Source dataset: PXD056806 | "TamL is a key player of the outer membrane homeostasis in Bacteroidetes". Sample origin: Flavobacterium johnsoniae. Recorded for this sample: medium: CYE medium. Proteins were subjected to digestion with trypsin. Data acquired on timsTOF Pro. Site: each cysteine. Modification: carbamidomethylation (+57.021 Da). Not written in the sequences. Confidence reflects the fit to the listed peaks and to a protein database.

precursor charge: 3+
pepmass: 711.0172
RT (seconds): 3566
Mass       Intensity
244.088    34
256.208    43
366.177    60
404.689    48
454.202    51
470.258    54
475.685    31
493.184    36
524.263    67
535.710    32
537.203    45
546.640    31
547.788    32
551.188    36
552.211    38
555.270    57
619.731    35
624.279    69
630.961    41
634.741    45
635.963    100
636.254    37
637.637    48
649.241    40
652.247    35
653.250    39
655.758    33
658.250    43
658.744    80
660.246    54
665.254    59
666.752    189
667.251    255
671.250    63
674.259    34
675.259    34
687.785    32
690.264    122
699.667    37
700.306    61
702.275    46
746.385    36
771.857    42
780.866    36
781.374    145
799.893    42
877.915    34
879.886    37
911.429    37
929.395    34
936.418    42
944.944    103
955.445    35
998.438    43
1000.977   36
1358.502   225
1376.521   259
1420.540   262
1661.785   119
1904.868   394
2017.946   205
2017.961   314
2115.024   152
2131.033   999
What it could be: {"IINETHFAFFNHDLNNGK": "90%"}
Formula: C97H139N27O28; Theoretical neutral mass: 2130.0283 Da; Precursor mass error: +0.7 ppm; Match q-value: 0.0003; Protein: Lipocalin-like domain-containing protein (SAMN05444388_102465, A0A1M5JC09)
Labelled peaks: 470.258 -> b4 | 771.857 -> y13-H2O++ | 780.866 -> y13++ | 911.429 -> y8 | 955.445 -> b16-H2O++ | 1000.977 -> y17-NH3++ | 1661.785 -> y14 | 1904.868 -> y16 | 2017.946 -> y17 | 2131.033 -> prec